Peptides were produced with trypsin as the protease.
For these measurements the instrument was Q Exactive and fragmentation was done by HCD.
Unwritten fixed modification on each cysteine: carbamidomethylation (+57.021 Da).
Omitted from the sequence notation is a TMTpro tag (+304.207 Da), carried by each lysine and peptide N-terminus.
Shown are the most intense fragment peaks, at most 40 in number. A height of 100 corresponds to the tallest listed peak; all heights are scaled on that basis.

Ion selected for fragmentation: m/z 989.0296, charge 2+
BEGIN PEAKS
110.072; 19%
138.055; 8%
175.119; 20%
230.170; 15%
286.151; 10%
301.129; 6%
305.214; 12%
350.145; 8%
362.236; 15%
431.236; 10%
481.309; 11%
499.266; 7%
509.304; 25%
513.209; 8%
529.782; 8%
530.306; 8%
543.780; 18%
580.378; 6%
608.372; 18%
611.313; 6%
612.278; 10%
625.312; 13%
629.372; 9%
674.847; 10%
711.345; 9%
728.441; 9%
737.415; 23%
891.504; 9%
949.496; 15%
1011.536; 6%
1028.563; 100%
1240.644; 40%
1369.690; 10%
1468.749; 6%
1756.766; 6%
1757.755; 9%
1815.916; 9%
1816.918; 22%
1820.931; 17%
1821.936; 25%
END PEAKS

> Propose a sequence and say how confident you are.
GFVEPDHYVVVGAQR, 99%

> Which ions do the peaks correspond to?
110.072 -> H immonium, 175.119 -> y1, 286.151 -> y2-NH3, 301.129 -> int. HY, 305.214 -> tag ion, 350.145 -> int. PDH, 362.236 -> b1, 431.236 -> y4, 481.309 -> a2, 499.266 -> int. HYVV, 509.304 -> b2, 513.209 -> int. PDHY, 530.306 -> y5, 543.780 -> b7^2, 580.378 -> a3, 608.372 -> b3, 612.278 -> int. PDHYV, 625.312 -> b8^2, 629.372 -> y6, 674.847 -> b9^2, 711.345 -> int. PDHYVV, 728.441 -> y7, 737.415 -> b4, 891.504 -> y8, 949.496 -> b6, 1011.536 -> y9-NH3, 1028.563 -> y9, 1240.644 -> y11, 1369.690 -> y12, 1468.749 -> y13

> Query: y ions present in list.
y1, y4, y5, y6, y7, y8, y9, y11, y12 and y13.